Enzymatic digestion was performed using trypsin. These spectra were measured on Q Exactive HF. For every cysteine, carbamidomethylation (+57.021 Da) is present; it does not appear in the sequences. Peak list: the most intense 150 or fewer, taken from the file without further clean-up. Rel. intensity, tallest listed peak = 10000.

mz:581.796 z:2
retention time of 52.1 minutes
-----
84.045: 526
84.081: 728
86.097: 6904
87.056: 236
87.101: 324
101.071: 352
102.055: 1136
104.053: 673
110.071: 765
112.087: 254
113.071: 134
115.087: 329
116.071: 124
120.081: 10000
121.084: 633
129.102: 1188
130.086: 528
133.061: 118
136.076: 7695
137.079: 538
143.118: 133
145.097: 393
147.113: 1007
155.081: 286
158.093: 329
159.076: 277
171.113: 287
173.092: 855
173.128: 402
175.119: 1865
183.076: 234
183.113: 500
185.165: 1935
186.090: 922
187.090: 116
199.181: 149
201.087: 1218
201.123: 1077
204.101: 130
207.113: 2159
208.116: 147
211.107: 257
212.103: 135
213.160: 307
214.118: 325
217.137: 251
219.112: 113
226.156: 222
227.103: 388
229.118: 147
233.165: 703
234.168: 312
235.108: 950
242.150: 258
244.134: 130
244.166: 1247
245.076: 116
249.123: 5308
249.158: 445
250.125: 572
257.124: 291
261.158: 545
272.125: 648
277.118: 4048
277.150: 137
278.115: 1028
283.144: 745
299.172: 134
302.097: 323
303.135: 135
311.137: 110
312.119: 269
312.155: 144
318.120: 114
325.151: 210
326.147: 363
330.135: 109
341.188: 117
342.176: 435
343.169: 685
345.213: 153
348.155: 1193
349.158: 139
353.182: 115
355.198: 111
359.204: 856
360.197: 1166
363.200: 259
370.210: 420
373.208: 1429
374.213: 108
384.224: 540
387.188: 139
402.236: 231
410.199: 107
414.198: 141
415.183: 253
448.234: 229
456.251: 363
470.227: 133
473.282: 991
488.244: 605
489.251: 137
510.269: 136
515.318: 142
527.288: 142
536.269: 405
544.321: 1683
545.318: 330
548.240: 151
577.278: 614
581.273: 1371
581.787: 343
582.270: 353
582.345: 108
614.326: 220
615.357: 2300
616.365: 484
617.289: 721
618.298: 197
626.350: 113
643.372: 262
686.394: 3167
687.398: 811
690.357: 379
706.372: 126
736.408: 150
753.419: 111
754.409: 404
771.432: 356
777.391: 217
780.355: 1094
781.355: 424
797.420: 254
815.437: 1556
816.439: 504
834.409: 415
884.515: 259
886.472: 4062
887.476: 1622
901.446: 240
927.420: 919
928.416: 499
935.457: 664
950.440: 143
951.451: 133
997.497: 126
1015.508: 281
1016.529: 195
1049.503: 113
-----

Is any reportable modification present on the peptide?
No.

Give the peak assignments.
imm(F) = 120.081, imm(L/I) = 86.097, a2 = 249.123, y9 = 886.472, b2 = 277.118, y7 = 686.394, y6 = 615.357, y1 = 175.119, y5 = 544.321, y9 13C = 887.476, y8 = 815.437, int. EA = 201.087, b3 = 348.155, y3 = 360.197, imm(E) = 102.055, y4 = 473.282, int. EA-CO = 173.092, y7 13C = 687.398, y3-NH3 = 343.169, int. AEA = 272.125, imm(F) 13C = 121.084, a2 13C = 250.125, imm(E-H2O) = 84.045, y8 13C = 816.439, y6 13C = 616.365, int. ALGQ = 370.210, imm(Q) = 101.071, y1-NH3 = 158.093, int. AAA = 214.118, imm(L/I) 13C = 87.101, int. LG = 171.113, y10 = 1015.508, int. ALG = 242.150, y8-H2O = 797.420, imm(R-NH3) = 112.087, int. EA-H2O = 183.076, b5 = 548.240, y5-NH3 = 527.288, b3 13C = 349.158, int. LGQ = 299.172, int. LG-CO = 143.118, y10-H2O = 997.497

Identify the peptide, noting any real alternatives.
FEAEAAALGQR
Conf.: 99%
Lower-ranked matches: n/a

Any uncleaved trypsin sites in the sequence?
No, none.

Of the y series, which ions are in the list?
y1, y3, y4, y5, y6, y7, y8, y9 and y10.

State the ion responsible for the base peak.
m/z 120.081 is assigned as imm(F), that is, the immonium ion of phenylalanine.

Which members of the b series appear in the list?
b2, b3 and b5.